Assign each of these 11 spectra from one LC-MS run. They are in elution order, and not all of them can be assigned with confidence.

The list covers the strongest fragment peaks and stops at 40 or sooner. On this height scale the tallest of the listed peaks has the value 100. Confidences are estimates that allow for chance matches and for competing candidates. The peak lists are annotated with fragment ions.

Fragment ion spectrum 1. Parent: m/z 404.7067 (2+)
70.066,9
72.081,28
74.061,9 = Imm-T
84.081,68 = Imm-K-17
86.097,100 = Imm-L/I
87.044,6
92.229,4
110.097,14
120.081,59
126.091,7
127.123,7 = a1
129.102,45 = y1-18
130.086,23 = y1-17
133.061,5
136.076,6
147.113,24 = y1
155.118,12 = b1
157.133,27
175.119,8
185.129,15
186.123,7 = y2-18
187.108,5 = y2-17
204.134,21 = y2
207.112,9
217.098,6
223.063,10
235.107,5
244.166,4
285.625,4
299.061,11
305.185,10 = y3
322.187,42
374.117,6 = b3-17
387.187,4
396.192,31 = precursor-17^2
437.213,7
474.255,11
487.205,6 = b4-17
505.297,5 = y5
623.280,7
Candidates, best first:
1) [+26.0157]-KC[+45.9877]SLTGK [about even, 40%]

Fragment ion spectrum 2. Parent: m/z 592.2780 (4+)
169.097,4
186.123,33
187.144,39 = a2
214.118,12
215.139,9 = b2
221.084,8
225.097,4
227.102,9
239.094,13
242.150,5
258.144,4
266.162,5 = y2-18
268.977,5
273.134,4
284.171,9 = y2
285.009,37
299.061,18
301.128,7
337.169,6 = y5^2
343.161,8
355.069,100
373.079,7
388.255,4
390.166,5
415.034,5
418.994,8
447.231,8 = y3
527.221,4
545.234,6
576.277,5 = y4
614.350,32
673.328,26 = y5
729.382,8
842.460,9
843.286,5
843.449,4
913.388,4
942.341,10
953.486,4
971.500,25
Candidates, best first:
1) TIVSHYW(ox)HLM(ox)ETYPEYHK [less likely, 30%]

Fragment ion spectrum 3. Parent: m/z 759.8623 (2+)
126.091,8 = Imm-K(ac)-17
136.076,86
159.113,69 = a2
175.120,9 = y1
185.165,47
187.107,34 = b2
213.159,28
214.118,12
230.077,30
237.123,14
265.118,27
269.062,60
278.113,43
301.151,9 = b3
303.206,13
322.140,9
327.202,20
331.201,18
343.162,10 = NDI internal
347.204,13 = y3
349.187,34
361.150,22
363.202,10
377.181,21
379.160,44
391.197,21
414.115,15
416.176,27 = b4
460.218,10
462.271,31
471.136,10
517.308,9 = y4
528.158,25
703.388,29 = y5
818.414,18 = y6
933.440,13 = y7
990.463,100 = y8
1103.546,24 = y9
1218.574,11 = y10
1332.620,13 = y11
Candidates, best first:
1) SVNDIGDDWK(ac)ATR [almost certain, 99%]
Monoisotopic mass: 1517.7110 Da
Specificity: one end was not made by the enzyme
Order taken from the database: S1-V2, A11-T12

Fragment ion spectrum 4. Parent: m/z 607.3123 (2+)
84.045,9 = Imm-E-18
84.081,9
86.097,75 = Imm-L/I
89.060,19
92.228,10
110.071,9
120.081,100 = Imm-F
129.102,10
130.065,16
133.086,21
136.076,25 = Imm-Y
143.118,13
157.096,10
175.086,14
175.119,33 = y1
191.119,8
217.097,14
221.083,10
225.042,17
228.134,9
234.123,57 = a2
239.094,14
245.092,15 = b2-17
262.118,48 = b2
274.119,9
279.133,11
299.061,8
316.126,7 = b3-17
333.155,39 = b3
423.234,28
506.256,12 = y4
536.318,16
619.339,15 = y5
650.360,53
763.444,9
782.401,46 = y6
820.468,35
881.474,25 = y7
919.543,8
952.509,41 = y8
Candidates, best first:
1) NFAVYLTTER [almost certain, 99%]
Monoisotopic mass: 1212.6139 Da
Specificity: one end was not made by the enzyme
Order taken from the database: N1-F2, T7-E9

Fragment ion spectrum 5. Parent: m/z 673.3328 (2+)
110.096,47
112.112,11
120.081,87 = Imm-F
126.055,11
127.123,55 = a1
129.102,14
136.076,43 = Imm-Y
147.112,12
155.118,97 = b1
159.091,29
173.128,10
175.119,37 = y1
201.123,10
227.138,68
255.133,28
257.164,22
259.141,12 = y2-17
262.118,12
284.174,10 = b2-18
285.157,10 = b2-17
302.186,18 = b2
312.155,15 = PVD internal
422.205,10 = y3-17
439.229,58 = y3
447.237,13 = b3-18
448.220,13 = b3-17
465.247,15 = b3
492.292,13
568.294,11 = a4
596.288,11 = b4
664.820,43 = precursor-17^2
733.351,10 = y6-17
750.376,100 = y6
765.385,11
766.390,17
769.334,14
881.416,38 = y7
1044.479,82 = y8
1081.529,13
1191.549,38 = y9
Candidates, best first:
1) (+26)-KFYMPVDYTR [highly likely, 90%]
Monoisotopic mass: 1344.6536 Da
Order taken from the database: P5-D7, Y8-T9

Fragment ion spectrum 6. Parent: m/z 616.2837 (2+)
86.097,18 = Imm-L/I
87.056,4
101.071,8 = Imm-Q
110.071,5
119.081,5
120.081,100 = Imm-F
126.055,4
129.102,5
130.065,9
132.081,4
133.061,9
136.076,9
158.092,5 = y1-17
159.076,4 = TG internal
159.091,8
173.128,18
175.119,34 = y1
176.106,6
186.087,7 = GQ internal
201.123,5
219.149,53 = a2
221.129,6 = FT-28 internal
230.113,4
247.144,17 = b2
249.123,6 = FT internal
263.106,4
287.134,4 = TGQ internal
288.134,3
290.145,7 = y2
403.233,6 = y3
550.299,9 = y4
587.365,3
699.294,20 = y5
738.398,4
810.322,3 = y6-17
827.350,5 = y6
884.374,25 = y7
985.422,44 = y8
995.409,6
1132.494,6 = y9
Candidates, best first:
1) VFTGQC[+45.9877]FIDR [highly likely, 90%]

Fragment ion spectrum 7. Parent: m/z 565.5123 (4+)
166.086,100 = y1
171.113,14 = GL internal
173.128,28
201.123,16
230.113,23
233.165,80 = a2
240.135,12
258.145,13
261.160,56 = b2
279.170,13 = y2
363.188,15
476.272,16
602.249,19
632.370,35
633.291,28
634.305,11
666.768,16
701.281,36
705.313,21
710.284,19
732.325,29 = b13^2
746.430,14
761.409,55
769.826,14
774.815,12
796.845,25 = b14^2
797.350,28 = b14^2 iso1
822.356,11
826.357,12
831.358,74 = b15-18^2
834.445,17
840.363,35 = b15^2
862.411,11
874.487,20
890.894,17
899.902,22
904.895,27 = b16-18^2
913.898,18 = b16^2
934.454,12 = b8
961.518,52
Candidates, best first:
1) FIVNEGHHYGHGDESFPGLF [highly likely, 90%]
Monoisotopic mass: 2258.0181 Da
Specificity: one end was not made by the enzyme
Order taken from the database: F1-I2, V3-H8, Y9-D13, P17-G18

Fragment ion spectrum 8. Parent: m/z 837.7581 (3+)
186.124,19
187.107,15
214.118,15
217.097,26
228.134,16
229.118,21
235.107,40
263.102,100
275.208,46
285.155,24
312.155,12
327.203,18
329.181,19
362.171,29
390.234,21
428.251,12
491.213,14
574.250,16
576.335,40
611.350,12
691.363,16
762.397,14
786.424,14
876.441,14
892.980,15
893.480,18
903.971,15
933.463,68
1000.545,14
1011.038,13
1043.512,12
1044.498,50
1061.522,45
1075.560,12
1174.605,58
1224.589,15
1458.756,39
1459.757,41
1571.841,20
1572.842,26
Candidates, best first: unidentified

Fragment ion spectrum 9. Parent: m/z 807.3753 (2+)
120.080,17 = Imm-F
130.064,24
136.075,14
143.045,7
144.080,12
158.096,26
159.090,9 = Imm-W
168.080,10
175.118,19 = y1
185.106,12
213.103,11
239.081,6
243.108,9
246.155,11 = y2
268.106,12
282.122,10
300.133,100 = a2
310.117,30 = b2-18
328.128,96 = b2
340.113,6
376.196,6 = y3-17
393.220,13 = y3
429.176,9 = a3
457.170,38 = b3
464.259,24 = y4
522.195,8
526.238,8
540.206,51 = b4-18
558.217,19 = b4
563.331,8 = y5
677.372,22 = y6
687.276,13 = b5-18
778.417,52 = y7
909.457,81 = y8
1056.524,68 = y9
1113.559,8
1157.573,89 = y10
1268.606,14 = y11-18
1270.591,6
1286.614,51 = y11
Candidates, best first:
1) (+26)-DWETFMTNVAFAR [highly likely, 85%]
Monoisotopic mass: 1612.7344 Da
Order taken from the database: D1-W2

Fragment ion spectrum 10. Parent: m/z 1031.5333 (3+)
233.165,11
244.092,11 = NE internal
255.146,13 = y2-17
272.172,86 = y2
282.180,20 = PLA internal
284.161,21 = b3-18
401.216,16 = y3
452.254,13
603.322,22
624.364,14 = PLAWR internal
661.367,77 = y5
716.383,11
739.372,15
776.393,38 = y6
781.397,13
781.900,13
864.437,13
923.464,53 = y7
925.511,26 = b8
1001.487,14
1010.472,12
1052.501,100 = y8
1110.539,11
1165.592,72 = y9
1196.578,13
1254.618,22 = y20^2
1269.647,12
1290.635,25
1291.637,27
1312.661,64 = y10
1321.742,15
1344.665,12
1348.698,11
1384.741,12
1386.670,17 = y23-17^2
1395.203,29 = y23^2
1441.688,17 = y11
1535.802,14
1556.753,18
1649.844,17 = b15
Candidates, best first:
1) LSTPLAWRPLANSQNEFIEFDFLEPR isolated at M+2 [almost certain, 98%]
Monoisotopic mass: 3089.5611 Da
Order taken from the database: L1-T3, P4-A6, W7-R8, P9-N15, F22-L23, P25-R26

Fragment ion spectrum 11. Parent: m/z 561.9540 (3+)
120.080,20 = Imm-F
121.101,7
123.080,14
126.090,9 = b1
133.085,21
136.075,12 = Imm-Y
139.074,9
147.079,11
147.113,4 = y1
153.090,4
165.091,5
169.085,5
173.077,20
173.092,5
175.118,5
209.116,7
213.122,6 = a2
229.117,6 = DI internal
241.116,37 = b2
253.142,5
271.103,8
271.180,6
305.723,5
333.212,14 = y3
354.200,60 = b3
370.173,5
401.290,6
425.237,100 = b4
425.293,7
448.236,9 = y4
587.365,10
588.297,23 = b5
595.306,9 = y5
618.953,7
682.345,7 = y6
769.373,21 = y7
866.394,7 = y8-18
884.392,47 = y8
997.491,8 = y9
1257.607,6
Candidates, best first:
1) (+26)-VDIAYVIDSSFDSVK [highly likely, 90%]
Monoisotopic mass: 1682.8403 Da
Order taken from the database: S13-V14

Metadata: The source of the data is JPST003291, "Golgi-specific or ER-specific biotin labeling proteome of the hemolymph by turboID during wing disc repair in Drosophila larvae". Material from Drosophila melanogaster was analysed. The study asks which fat body-derived humoral proteins, secreted through the Golgi, support wing imaginal disc repair in Drosophila larvae. Golgi-targeted (Mgat2-V5-TurboID), ER-targeted (BirA*G3-ER) or cytosolic (V5-TurboID) biotin ligases were expressed in the fat body. Biotinylated hemolymph proteins were profiled at 0 h and 6 h after genetic wing disc ablation, or without ablation, in three biological replicates. The sample: material: larval hemolymph; genotype: fat body Mgat2-V5-TurboID (Golgi-targeted); treatment: wing disc ablation. The enzyme used for digestion was trypsin. Mass spectrometer Q Exactive, fragmentation HCD.